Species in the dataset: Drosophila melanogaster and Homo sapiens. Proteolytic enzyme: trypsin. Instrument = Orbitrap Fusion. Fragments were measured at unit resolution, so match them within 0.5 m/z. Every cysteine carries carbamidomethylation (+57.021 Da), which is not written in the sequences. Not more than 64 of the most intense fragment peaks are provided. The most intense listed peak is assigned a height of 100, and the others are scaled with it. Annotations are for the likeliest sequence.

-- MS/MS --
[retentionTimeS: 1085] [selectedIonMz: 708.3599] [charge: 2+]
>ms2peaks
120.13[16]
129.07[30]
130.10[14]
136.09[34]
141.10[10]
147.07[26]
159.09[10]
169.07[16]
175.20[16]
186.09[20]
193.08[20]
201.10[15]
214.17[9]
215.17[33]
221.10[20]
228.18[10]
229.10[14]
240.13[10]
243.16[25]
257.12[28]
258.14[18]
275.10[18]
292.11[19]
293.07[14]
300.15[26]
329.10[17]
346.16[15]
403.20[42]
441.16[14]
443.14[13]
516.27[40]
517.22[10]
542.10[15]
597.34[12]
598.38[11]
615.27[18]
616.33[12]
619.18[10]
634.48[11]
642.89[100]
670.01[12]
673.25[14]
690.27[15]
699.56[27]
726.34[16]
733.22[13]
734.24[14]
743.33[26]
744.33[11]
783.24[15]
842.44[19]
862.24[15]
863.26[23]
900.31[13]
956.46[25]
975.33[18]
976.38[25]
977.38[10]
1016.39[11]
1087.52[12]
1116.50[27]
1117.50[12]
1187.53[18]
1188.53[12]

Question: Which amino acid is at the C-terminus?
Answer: The residue is lysine (K).

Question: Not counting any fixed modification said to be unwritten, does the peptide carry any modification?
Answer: No, none to report.

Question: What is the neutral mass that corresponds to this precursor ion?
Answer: 1414.705 Da, found by subtracting 1.00728 from the m/z and multiplying the difference by 2.

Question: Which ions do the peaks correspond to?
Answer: 147.07 -> y1 +K, 275.10 -> y2 +Q, 346.16 -> y3 +A, 403.20 -> y4 +G, 516.27 -> y5 +L, 615.27 -> y6 +V, 743.33 -> y7 +Q, 842.44 -> y8 +V, 956.46 -> y9 +N, 1116.50 -> y10 +C, 1187.53 -> y11 +A, 642.89 -> y12++ +P, 229.10 -> b2 +MP, 300.15 -> b3 +A, 673.25 -> b6 +CNV, 900.31 -> b8 +QV, 129.07 -> y1-H2O, 257.12 -> y2-H2O, 329.10 -> y3-NH3, 726.34 -> y7-NH3, 783.24 -> b7-H2O, 201.10 -> a2, 699.56 -> precursor-H2O++, 517.22 -> y5 iso1, 744.33 -> y7 iso1, 1117.50 -> y10 iso1, 1188.53 -> y11 iso1

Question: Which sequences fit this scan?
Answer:
1. MPACNVQVLGAQK	99%

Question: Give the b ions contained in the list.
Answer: b2, b3, b6 and b8.

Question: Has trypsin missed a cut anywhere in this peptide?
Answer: The peptide contains none.

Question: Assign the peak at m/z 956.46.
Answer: That's y9 at m/z 956.46, in other words the last 9 residues (NVQVLGAQK), charge 1+.